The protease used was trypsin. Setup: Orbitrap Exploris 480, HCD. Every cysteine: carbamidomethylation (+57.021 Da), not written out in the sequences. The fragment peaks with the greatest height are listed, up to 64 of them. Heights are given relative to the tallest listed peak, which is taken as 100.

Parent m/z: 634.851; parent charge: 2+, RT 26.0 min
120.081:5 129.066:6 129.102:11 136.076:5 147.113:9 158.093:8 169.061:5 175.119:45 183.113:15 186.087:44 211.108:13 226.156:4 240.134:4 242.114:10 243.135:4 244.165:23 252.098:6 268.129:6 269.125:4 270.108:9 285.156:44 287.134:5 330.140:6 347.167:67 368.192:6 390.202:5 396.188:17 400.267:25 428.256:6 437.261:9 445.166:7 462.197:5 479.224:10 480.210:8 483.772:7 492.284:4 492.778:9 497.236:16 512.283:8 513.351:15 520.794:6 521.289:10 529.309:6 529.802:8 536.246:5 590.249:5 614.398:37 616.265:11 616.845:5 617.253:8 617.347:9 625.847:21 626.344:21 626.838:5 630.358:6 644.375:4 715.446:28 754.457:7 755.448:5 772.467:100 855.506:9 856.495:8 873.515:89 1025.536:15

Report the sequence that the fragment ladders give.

The precursor appears at m/z 634.851 with charge 2+; its neutral mass is 1267.687 Da.

With water plus a proton (19.018) as the starting point, the y ladder from the C-terminus reads:
y1 147.113: +128.095 = K
y2 244.165: +97.052 = P
y3 400.267: +156.102 = R
y4 513.351: +113.084 = L/I
y5 614.398: +101.047 = T
y6 715.446: +101.048 = T
y7 772.467: +57.021 = G
y8 873.515: +101.048 = T
Intact peptide (MH+) less the final y ion: 395.18 = an open gap

The b ions, taken from the N-terminus, build up from a proton (1.007):
b? 211.108: +210.101 = an open gap
b? 268.129: +57.021 = G
b? 396.188: +128.059 = Q
b? 497.236: +101.048 = T
b? 1025.536: +528.300 = an open gap
Delta mass, final b ion to full peptide (MH+ minus water): 225.15 = possibly K + P (order not shown)

These singly charged ions give only part of the sequence: [210.101]GQTGTTLRPK. I and L are not distinguished.

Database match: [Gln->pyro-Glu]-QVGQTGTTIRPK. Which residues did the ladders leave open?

210.101 Da is [Gln->pyro-Glu]-QV, whose residues add up to 210.100.
The whole peptide comes to 1267.688 Da, against 1267.687 measured.

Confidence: confident
Fragment matches: 147.113: y1, 244.165: y2, 400.267: y3, 513.351: y4, 614.398: y5, 715.446: y6, 772.467: y7, 873.515: y8, 437.261: y8++, 529.802: y10++, 211.108: b2, 268.129: b3, 396.188: b4, 497.236: b5, 1025.536: b10, 129.102: y1-H2O, 226.156: y2-H2O, 754.457: y7-H2O, 755.448: y7-NH3, 855.506: y8-H2O, 856.495: y8-NH3, 428.256: y8-H2O++, 492.284: y9-H2O++, 492.778: y9-NH3++, 520.794: y10-H2O++, 521.289: y10-NH3++, 479.224: b5-H2O, 480.210: b5-NH3, 536.246: b6-H2O, 183.113: a2, 240.134: a3, 368.192: a4, 625.847: precursor-H2O++, 626.344: precursor-NH3++, 158.093: int(GQ-CO), 186.087: int(GQ), 269.125: int(GQT-H2O), 285.156: int(VGQ), 287.134: int(GQT)